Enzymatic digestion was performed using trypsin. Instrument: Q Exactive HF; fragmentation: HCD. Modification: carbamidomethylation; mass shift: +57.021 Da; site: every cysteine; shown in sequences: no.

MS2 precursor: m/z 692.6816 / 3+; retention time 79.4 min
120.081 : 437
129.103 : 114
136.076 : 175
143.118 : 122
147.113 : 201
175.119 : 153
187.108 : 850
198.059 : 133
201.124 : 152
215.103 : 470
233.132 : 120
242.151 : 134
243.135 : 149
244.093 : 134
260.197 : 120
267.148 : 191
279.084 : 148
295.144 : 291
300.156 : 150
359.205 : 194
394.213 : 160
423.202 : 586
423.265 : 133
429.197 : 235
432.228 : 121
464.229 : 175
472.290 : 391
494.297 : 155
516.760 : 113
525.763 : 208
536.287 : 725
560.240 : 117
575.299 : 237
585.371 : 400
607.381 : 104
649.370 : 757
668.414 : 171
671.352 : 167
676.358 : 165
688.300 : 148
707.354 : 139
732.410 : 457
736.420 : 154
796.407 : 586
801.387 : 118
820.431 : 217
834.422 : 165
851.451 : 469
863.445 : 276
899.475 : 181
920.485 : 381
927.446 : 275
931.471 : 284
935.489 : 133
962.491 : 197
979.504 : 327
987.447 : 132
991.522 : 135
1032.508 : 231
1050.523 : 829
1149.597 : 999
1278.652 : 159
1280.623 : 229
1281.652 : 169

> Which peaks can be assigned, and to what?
{"b10": 1149.597, "a2": 187.108, "b9": 1050.523, "y5": 649.370, "y4": 536.287, "y6": 796.407, "y3": 423.202, "b2": 215.103, "y6-CH4SO": 732.410, "y5-CH4SO": 585.371, "y4-CH4SO": 472.290, "y15 2+": 931.471, "y7-CH4SO": 863.445, "y7": 927.446, "b10 2+": 575.299, "b9-H2O": 1032.508, "b11": 1280.623, "b7": 820.431, "b9 2+": 525.763, "y3-CH4SO": 359.205, "y15-CH4SO 2+": 899.475, "y7 2+": 464.229, "prec-CH4SO 3+": 671.352, "y1": 175.119, "internal-MM(ox)": 279.084, "b6": 707.354, "internal-IQ": 242.151, "y7-CH4SO 2+": 432.228, "b9-H2O 2+": 516.760}

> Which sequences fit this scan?
1. DVIQNHLTEVMM(ox)LLTM(ox)R | 0.98

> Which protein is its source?
Hexose-6-phosphate dehydrogenase (glucose 1-dehydrogenase) (h6pd, A0A2U9BF73), residues 267 to 283; number of other genes with the same peptide: 1.

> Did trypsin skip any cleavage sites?
None.